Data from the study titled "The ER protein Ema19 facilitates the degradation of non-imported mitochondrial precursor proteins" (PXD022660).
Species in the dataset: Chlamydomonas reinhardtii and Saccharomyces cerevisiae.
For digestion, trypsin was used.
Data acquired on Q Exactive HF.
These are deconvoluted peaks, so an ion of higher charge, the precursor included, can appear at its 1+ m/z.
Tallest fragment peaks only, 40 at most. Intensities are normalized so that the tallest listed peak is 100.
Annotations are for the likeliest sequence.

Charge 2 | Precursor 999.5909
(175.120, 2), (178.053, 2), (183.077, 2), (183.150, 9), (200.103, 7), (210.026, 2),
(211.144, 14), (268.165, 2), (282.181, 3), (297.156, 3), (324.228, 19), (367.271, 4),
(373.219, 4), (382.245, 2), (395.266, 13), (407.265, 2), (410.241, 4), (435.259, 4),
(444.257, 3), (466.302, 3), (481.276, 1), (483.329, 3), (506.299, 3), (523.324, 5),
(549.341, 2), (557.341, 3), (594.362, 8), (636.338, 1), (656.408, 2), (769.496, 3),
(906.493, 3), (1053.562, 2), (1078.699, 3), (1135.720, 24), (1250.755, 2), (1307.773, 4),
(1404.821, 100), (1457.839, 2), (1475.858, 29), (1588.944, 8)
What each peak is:
175.120 y1
373.219 y3
444.257 y4
557.341 y5
656.408 y6
769.496 y7
1078.699 y10
1135.720 y11
1250.755 y12
1307.773 y13
1404.821 y14
1475.858 y15
1588.944 y16
200.103 b2
297.156 b3
410.241 b4
523.324 b5
594.362 b6
1457.839 y15-18
183.077 b2-17
506.299 b5-17
382.245 a4
183.150 internal PL-28
211.144 internal PL
268.165 internal GPI
282.181 internal LAP
324.228 internal PLL
395.266 internal PLLA
549.341 internal PLLAPG
First choice: AQPLLAPGDGPIVLVLAPTR
Certainty: very high
Alternative assignments: none
Molecular formula: C92H156N24O25 | Precursor error: -0.0 ppm | Bonds covered: 15 of 19 | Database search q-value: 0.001 | Source protein: ATP-dependent RNA helicase DBP2 (DBP2, P24783) | Species: Saccharomyces cerevisiae